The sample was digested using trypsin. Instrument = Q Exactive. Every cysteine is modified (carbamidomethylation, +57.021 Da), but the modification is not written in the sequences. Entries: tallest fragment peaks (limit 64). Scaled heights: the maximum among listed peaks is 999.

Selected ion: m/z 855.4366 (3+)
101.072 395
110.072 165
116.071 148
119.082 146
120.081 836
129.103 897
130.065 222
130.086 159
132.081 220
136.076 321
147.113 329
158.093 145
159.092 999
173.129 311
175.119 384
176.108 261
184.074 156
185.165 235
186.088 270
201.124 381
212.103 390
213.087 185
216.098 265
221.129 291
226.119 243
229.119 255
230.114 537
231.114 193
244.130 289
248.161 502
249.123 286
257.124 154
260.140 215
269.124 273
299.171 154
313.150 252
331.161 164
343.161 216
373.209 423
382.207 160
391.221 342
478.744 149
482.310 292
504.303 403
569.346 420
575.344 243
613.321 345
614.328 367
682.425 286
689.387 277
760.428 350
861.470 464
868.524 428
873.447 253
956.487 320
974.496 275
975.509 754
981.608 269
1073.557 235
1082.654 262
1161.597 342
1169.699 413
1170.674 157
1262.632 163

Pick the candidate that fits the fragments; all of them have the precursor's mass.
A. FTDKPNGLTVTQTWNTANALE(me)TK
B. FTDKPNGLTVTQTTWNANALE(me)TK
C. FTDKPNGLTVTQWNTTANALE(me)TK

Choose A, FTDKPNGLTVTQTWNTANALE(me)TK. Matching b and y ions: 15 for A, 13 for B and 13 for C.

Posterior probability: 0.90
Fragment ions:
Q immonium	101.072
y2-17^2+	116.071
F immonium	120.081
y1-18	129.103
y1-17	130.086
y1	147.113
int. AN-28	158.093
W immonium	159.092
int. TV-28	173.129
int. AN	186.088
int. TV	201.124
int. PN	212.103
int. NT	216.098
a2	221.129
int. TQ	230.114
b2-18	231.114
int. DK	244.130
y2	248.161
b2	249.123
int. ANA	257.124
int. PNG	269.124
int. NAL	299.171
int. TQT-18	313.150
int. TQT	331.161
y3-18	373.209
int. PNGL	382.207
y3	391.221
b9-18^2+	478.744
y4	504.303
y5	575.344
y6	689.387
y7	760.428
y8	861.470
b8	873.447
b9-18	956.487
b9	974.496
y9	975.509
b10	1073.557
y10	1161.597
y11	1262.632